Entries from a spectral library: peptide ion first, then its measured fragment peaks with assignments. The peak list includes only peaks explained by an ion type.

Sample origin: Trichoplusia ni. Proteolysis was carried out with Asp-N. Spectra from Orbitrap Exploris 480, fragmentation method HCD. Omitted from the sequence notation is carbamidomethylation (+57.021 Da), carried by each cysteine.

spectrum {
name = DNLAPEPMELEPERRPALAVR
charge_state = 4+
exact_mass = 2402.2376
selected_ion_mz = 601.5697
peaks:
947.508:6.9 [y16(2+)+i]
947.007:4.8 [y16(2+)]
882.484:47.9 [y15(2+)]
873.972:20.2 [y15-NH3(2+)]
833.959:4.5 [y14(2+)]
825.449:4.8 [y14-NH3(2+)]
768.436:4.4 [y13(2+)]
703.917:4.9 [y12(2+)]
687.702:35.0 [y18(3+)]
664.024:100.0 [y17(3+)]
632.008:12.3 [y16(3+)+i]
631.673:9.4 [y16(3+)]
626.400:5.1 [y6]
588.658:87.1 [y15(3+)]
582.852:12.3 [y10(2+)]
574.342:5.1 [y10-NH3(2+)]
469.804:9.9 [y8(2+)]
414.199:6.0 [b4]
343.161:29.6 [b3]
315.167:6.5 [a3]
298.140:12.2 [internal APE]
230.077:81.4 [b2]
227.103:16.9 [internal PE]
213.051:9.6 [b2-NH3]
212.067:8.4 [b2-H2O]
202.083:9.0 [a2]
199.108:21.3 [internal PE-CO]
175.119:8.0 [y1]
169.098:4.6 [internal AP]
}
Assignment confidence: almost certain, 99%

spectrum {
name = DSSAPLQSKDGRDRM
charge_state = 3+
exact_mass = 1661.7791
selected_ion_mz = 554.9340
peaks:
730.868:32.7 [y13(2+)]
687.352:26.1 [y12(2+)]
669.356:7.4 [internal PLQSKD]
651.833:100.0 [y11(2+)]
643.323:14.6 [y11-NH3(2+)]
642.826:5.8 [y11-H2O(2+)]
634.310:6.4 [y5]
603.307:17.5 [y10(2+)]
546.764:12.7 [y9(2+)]
482.736:5.7 [y8(2+)]
343.125:7.5 [b4-H2O]
339.203:3.9 [internal PLQ]
317.658:17.8 [y5(2+)]
306.160:7.6 [y2]
290.099:4.7 [b3]
272.088:29.6 [b3-H2O]
211.144:4.9 [internal PL]
203.066:12.1 [b2]
185.056:9.2 [b2-H2O]
183.149:6.1 [internal PL-CO]
175.072:24.8 [a2]
159.077:3.9 [internal SA]
}
Assignment confidence: almost certain, 99%